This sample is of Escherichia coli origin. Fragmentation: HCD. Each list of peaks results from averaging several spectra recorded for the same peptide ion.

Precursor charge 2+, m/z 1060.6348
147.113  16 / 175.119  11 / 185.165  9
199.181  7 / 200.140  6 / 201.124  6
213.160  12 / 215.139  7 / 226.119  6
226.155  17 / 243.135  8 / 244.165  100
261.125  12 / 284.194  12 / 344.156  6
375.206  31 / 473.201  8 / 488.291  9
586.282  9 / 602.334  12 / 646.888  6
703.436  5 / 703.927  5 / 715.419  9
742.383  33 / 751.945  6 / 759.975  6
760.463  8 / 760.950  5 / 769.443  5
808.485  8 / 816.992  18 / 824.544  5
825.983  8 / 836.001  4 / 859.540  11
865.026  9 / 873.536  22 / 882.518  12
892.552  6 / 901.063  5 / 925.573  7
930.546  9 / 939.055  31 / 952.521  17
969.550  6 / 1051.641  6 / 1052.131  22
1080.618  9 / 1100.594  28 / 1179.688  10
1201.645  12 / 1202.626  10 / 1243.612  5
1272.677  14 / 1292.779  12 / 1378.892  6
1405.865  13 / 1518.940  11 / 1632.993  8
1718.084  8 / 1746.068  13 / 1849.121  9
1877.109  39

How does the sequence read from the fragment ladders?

With m/z 1060.6348 and charge 2+, the precursor has a neutral mass of 2119.255 Da.

y-ion ladder, read starting at the C-terminus, from H2O plus a proton (19.018):
y1 147.113: +128.095 = K
y2 244.165: +97.052 = P
y3 375.206: +131.041 = M
y4 488.291: +113.085 = L/I
y5 602.334: +114.043 = N
y6 715.419: +113.085 = L/I
y(n) 1378.892: +663.473 = a gap that this step does not resolve
Last y ion to whole peptide (MH+): 741.37 = a gap that this step does not resolve

With a proton (1.007) as the starting point, the b ladder from the N-terminus reads:
b(n) 344.156: +343.149 = a gap that this step does not resolve
b(n) 473.201: +129.045 = E
b(n) 586.282: +113.081 = L/I
b(n) 742.383: +156.101 = R
b(n) 952.521: +210.138 = maybe L/I + P; order not shown
b(n) 1080.618: +128.097 = K
b(n) 1179.688: +99.070 = V
b(n) 1292.779: +113.091 = L/I
b(n) 1405.865: +113.086 = L/I
b(n) 1518.940: +113.075 = L/I
b(n) 1632.993: +114.053 = N
b(n) 1746.068: +113.075 = L/I
b(n) 1877.109: +131.041 = M
Last b ion to whole peptide (MH+, less water): 225.14 = maybe K + P; order not shown

Partial sequence: <343.149>ELR<210.138>KVLLLNLMPK. I and L are not distinguished.

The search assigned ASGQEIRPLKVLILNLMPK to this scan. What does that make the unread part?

343.149 = ASGQ (calculated 343.149)
210.138 = PL (calculated 210.137)
Peptide mass: 2119.255 Da (calculated).

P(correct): 0.99
Marked peaks:
- 147.113: y1 +K
- 244.165: y2 +P
- 375.206: y3 +M
- 488.291: y4 +L
- 602.334: y5 +N
- 715.419: y6 +L
- 1378.892: y12
- 824.544: y14²⁺ +IR
- 344.156: b4
- 473.201: b5 +E
- 586.282: b6 +I
- 742.383: b7 +R
- 952.521: b9 +PL
- 1080.618: b10 +K
- 1179.688: b11 +V
- 1292.779: b12 +L
- 646.888: b12²⁺
- 1405.865: b13 +I
- 703.436: b13²⁺
- 1518.940: b14 +L
- 759.975: b14²⁺
- 1632.993: b15 +N
- 816.992: b15²⁺
- 1746.068: b16 +L
- 873.536: b16²⁺
- 1877.109: b17 +M
- 939.055: b17²⁺
- 226.155: y2-H2O
- 808.485: b15-NH3²⁺
- 865.026: b16-NH3²⁺
- 930.546: b17-NH3²⁺
- 1718.084: a16
- 1849.121: a17
- 1051.641: prec-H2O²⁺
- 1052.131: prec-NH3²⁺
- 185.165: int(VL-CO)
- 213.160: int(VL)
- 215.139: int(EI-CO)
- 243.135: int(EI)
- 703.927: b13²⁺+i